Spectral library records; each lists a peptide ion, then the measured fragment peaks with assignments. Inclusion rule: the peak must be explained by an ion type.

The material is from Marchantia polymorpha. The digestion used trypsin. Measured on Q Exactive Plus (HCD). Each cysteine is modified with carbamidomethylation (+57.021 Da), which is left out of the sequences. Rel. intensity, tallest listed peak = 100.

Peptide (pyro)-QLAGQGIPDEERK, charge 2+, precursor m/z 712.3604
943.479/24% <y8>
886.452/7% <y7>
773.377/100% <y6>
755.360/4% <y6-H2O>
703.846/4% <p-NH3^2+>
561.296/10% <y4>
538.261/56% <b6>
527.757/3% <y9-NH3^2+>
481.238/12% <b5>
472.246/3% <y8^2+>
432.252/6% <y3>
387.190/4% <y6^2+>
370.206/8% <int. LAGQ>
353.181/8% <b4>
303.213/3% <y2>
296.160/9% <b3>
268.164/3% <a3>
257.124/8% <int. AGQ>
243.110/3% <int. GQG>
211.145/3% <int. IP>
186.087/7% <int. GQ>
147.112/8% <y1>
130.086/3% <y1-NH3>
129.102/8% <y1-H2O>
101.071/5% <Imm-Q>
Match confidence: almost certain, 99%

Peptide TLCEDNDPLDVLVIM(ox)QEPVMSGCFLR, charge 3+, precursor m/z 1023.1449
1583.713/6% <y13>
1484.660/5% <b13>
1470.625/10% <y12>
1385.605/7% <b12>
1323.628/20% <y11>
1272.520/8% <b11>
1195.543/21% <y10>
1173.461/14% <b10>
1066.510/100% <y9>
870.396/20% <y7>
848.306/11% <b7>
739.344/17% <y6>
652.320/10% <y5>
533.761/8% <y9^2+>
518.223/8% <int. IM(ox)QE>
441.193/5% <int. DPLD>
425.238/6% <int. PLDV>
405.141/12% <int. M(ox)QE>
389.182/9% <int. IM(ox)Q>
360.190/6% <int. VIM(ox)>
326.169/11% <int. DPL>
276.100/17% <int. M(ox)Q>
261.125/8% <int. IM(ox)>
258.108/9% <int. QE>
215.138/9% <b2>
211.144/8% <int. PL>
197.127/11% <b2-H2O>
187.143/10% <a2>
175.119/17% <y1>
133.042/11% <Imm-C(cam)>
120.080/9% <Imm-F>
101.071/6% <Imm-Q>
Match confidence: almost certain, 99%